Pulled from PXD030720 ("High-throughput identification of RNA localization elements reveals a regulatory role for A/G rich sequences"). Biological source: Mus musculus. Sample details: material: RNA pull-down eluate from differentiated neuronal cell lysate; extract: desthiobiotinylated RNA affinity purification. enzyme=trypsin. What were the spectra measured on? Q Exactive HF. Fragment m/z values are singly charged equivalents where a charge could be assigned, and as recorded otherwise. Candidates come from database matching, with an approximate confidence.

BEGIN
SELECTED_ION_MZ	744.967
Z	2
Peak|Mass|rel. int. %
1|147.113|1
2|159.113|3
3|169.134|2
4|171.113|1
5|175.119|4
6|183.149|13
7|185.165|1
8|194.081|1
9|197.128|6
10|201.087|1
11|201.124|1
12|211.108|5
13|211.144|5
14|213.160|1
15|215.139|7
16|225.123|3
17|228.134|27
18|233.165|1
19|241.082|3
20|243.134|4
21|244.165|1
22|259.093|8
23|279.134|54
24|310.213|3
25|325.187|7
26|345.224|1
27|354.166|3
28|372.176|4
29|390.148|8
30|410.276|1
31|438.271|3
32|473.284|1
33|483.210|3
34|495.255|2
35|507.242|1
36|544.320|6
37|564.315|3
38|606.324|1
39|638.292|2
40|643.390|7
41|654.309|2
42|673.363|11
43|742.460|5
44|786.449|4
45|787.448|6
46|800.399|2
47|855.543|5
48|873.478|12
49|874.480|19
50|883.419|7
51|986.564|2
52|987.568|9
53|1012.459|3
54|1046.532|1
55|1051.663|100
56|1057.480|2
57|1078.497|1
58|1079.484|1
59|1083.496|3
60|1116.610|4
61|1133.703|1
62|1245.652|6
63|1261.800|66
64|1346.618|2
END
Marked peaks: 147.113 -> y1 +K, 244.165 -> y2 +P, 643.390 -> y6, 742.460 -> y7 +V, 855.543 -> y8 +L, 1051.663 -> y10 +PV, 1261.800 -> y12 +PI, 228.134 -> b2 +VQ, 325.187 -> b3 +P, 438.271 -> b4 +I, 211.108 -> b2-NH3, 410.276 -> a4, 169.134 -> internal PV-CO, 183.149 -> internal PI-CO, 185.165 -> internal VL-CO, 197.128 -> internal PV, 211.144 -> internal PI, 213.160 -> internal VL, 310.213 -> internal IPV
Interpretation: VQPIPVLVSGVRPK (prob. 0.99)
Mods: none
Bonds covered: 8 of 13
Precursor neutral mass: 1487.919 Da
Stretches of unproven order: V1-Q2, P5-V6, S9-R12